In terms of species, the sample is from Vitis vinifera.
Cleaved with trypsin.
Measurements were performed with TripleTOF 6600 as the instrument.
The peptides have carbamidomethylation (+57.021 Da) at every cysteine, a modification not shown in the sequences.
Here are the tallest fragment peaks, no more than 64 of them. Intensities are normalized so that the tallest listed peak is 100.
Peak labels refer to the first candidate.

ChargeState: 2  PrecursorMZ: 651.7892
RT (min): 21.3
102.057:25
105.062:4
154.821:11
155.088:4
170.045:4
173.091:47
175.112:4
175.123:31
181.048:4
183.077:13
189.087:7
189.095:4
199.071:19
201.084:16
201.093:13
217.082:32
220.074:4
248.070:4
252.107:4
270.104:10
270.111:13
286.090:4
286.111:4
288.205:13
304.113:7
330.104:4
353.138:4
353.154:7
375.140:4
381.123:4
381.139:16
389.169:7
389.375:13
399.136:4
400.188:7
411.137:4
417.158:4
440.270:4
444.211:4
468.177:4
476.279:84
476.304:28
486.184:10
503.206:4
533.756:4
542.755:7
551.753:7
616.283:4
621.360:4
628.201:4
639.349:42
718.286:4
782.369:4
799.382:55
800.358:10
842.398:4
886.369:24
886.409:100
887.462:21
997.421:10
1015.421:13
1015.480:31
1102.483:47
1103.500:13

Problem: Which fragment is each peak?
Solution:
- 175.123: y(1)+ +R
- 288.205: y(2)+ +I
- 476.279: y(4)+ +ST
- 639.349: y(5)+ +Y
- 799.382: y(6)+ +C
- 400.188: y(6)++
- 886.409: y(7)+ +S
- 1015.480: y(8)+ +E
- 1102.483: y(9)+ +S
- 551.753: y(9)++
- 201.084: b(2)+ +EA
- 417.158: b(4)+ +SE
- 621.360: y(5)-H2O+
- 782.369: y(6)-NH3+
- 997.421: y(8)-H2O+
- 542.755: y(9)-H2O++
- 183.077: b(2)-H2O+
- 270.111: b(3)-H2O+
- 399.136: b(4)-H2O+
- 486.184: b(5)-H2O+
- 102.057: a(1)+
- 173.091: a(2)+
- 389.169: a(4)+
- 189.087: int ST
- 199.071: int SE-H2O
- 217.082: int SE
- 220.074: int SC-CO
- 248.070: int SC
- 304.113: int SES
- 411.137: int SCY
- 1103.500: y(9)+ isotope

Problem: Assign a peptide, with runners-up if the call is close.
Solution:
1. EASESCYSTIR	0.99

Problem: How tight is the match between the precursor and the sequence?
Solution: A theoretical m/z of 651.7852 puts the error at +6.2 ppm.

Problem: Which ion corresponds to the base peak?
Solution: m/z 886.409 represents y(7)+, namely the last 7 residues (SCYSTIR), charge 1+.

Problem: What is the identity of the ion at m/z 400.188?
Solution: The peak at m/z 400.188 is y(6)++: the last 6 residues (CYSTIR), charge 2+.